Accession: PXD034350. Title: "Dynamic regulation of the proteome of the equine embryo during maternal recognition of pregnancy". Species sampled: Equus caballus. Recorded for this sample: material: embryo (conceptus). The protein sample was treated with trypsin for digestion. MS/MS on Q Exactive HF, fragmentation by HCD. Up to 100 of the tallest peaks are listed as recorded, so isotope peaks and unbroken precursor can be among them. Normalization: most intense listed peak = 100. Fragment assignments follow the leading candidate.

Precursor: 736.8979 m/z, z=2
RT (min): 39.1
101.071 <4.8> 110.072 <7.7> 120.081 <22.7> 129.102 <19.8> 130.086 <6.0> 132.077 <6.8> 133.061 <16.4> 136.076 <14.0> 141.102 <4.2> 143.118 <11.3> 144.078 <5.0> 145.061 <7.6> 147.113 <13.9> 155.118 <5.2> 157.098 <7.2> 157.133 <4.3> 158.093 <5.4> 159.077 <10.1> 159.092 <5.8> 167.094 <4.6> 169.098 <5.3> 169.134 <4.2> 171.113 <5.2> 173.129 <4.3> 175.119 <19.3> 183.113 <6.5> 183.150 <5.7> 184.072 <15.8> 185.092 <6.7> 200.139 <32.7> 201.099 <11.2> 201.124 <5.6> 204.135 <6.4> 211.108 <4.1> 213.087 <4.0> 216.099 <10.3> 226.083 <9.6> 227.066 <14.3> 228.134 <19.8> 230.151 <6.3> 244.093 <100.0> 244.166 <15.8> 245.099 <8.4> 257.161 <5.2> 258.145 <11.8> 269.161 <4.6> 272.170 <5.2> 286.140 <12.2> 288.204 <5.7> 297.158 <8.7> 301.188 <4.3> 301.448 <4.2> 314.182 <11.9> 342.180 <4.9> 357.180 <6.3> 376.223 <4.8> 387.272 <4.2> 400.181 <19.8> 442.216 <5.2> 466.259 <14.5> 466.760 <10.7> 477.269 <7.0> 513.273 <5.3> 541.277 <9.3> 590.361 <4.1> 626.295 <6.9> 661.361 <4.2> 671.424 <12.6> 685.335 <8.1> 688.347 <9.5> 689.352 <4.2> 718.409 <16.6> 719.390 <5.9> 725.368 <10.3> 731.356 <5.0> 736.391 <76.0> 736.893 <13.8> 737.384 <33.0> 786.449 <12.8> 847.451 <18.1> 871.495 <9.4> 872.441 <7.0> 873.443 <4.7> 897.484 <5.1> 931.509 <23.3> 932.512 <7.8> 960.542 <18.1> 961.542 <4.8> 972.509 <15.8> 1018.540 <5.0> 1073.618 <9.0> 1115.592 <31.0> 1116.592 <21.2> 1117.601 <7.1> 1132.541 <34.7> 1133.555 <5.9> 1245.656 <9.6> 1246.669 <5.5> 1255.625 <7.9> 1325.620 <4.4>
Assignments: 147.113: y1 +K | 376.223: y4 +SAA | 477.269: y5 +T | 590.361: y6 +I | 718.409: y8 +GA | 847.451: y9 +E | 960.542: y10 +L | 1073.618: y11 +L | 1245.656: y12 +D[Carbamidomethyl] | 228.134: b2 +NL | 400.181: b3 +D[Carbamidomethyl] | 513.273: b4 +L | 129.102: y1-H2O | 130.086: y1-NH3 | 201.124: y2-NH3 | 211.108: b2-NH3 | 200.139: a2 | 961.542: y10+i | 1246.669: y12+i
Rank 1: NLD[Carbamidomethyl]LLEGAITSAAK
Match probability: 0.90
Lower-ranked matches: none close
Mods: carbamidomethylation on D3
Calculated monoisotopic mass: 1471.7882 Da
Intensity explained: 20%
Bonds covered: 9 of 13
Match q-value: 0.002
Source protein: Pantetheinase (VNN1, F6Z129)
Position in protein: 57-70
Measured neutral mass: 1471.781 Da
Residues the ladder does not order: N1-L2, G7-A8, S11-A13